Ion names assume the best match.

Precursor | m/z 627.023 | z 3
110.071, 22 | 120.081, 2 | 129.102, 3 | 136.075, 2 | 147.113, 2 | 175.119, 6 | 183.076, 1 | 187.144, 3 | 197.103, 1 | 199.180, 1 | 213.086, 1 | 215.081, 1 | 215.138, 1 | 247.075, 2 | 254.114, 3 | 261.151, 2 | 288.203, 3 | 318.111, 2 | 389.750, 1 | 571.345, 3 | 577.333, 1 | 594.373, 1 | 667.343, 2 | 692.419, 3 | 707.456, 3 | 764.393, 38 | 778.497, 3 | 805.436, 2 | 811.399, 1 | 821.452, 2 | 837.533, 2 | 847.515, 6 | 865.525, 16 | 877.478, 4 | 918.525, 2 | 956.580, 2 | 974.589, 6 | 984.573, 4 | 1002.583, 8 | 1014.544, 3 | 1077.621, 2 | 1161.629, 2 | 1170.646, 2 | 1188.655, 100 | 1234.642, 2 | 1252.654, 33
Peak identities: 175.119 is y1+ +R, 288.203 is y2+ +L, 667.343 is y5+ +SYE, 764.393 is y6+ +P, 877.478 is y7+ +L, 1014.544 is y8+ +H, 594.373 is b5+, 707.456 is b6+ +I, 778.497 is b7+ +A, 389.750 is b7++, 865.525 is b8+ +S, 1002.583 is b9+ +H, 847.515 is b8-H2O+, 984.573 is b9-H2O+, 837.533 is a8+, 974.589 is a9+, 110.071 is imm(H), 136.075 is imm(Y)
Likeliest peptide: [Delta:H(2)C(2)]-ARQVLIASHLPSYELR, probability 70%

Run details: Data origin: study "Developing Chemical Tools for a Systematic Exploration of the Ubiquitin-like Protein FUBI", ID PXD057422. Organism(s): Homo sapiens. Experimental condition: strain: HEK293T; material: cell lysate pulldown; extract: neutravidin affinity pulldown. The protease used was trypsin. Which instrument? Orbitrap Exploris 480. Processing: isotope clusters collapsed and converted to charge 1; other peaks left as measured.